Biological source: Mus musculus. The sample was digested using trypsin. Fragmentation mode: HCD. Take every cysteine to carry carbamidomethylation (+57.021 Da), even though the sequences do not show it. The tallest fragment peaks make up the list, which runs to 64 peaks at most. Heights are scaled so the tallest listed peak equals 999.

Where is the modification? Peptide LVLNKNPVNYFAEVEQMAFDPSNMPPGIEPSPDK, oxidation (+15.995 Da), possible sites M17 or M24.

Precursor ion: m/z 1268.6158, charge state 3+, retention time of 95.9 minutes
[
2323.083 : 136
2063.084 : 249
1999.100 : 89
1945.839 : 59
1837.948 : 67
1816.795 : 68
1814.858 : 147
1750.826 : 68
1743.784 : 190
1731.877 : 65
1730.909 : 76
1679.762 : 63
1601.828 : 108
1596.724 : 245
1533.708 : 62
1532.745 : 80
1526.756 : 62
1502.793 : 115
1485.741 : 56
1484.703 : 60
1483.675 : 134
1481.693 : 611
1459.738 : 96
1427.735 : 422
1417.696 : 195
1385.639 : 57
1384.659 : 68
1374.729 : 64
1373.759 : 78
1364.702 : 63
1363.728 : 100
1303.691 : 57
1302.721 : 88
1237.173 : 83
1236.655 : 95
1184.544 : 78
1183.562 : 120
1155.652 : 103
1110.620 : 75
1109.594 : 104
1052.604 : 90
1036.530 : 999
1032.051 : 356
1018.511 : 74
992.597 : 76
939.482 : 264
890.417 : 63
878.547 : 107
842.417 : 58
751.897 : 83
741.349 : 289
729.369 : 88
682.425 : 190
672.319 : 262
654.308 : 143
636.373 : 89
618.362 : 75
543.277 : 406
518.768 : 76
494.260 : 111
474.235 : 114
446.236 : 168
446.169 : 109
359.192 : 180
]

Judged by y14(2+) at 741.349, y15 at 1596.724 and y16 at 1743.784, the fit is to M24 and not to M17. The position is M24, as in LVLNKNPVNYFAEVEQMAFDPSNM(+15.99)PPGIEPSPDK.

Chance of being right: 99%
Explained peaks:
y3 359.192
int PSNM(+15.99) 446.169
int PVNY 474.235
int PPGIE 494.260
y10(2+) 518.768
y5 543.277
y6-H2O 654.308
y6 672.319
b6 682.425
y14(2+) 741.349
b13(2+) 751.897
y8 842.417
b8 878.547
y9 939.482
b9 992.597
y10-H2O 1018.511
y10 1036.530
b10 1155.652
y11 1183.562
b11 1302.721
b12 1373.759
y13 1384.659
y14-CH4SO 1417.696
y14 1481.693
b13 1502.793
y15 1596.724
b15 1730.909
y16 1743.784
y17-CH4SO 1750.826
y18 1945.839